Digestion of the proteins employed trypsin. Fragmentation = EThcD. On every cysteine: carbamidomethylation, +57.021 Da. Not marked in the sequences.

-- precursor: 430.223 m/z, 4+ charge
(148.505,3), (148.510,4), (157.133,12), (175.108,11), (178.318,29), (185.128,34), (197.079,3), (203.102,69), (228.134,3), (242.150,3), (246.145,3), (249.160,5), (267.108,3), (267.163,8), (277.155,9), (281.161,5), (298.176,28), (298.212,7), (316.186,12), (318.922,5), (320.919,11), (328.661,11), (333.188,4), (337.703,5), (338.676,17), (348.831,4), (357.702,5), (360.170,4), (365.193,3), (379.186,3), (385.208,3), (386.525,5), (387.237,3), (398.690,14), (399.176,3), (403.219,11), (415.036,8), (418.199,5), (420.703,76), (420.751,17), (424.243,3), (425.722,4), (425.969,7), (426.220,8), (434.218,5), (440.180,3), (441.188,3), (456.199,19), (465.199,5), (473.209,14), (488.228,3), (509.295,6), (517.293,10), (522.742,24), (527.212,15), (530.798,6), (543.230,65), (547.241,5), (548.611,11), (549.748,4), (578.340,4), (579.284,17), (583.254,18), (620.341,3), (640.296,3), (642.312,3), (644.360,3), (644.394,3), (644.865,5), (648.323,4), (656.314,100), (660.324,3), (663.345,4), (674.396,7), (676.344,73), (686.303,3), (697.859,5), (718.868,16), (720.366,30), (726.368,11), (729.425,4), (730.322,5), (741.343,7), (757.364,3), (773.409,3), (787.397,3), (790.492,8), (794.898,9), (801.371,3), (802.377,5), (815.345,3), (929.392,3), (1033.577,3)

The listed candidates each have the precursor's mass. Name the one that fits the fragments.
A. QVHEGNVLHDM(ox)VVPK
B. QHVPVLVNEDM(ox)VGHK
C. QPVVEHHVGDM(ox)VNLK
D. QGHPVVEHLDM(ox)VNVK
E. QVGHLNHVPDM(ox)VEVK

B
Matched ions (b, y, c and z): 4 for A, 25 for B, 3 for C, 2 for D and 3 for E.

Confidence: near certain, 99%
Identified fragments:
y8^2+	473.21
y9^2+	522.74
y9^3+	348.83
y10^2+	579.28
y10^3+	386.53
z4	424.24
z6	686.30
z7	815.35
z8	929.39
z8^2+	465.20
z13^2+	718.87
z14^2+	787.40
b3	365.19
b5^2+	281.16
b6	674.40
b6^2+	337.70
b7^2+	387.24
c5	578.34
c7	790.49
c9	1033.58
c9^2+	517.29
c11^2+	648.32
c12^2+	697.86
c13^2+	726.37
c14^2+	794.90
p-H2O^4+	425.72
p-NH3^4+	425.97
p-NH3^4+ isotope	426.22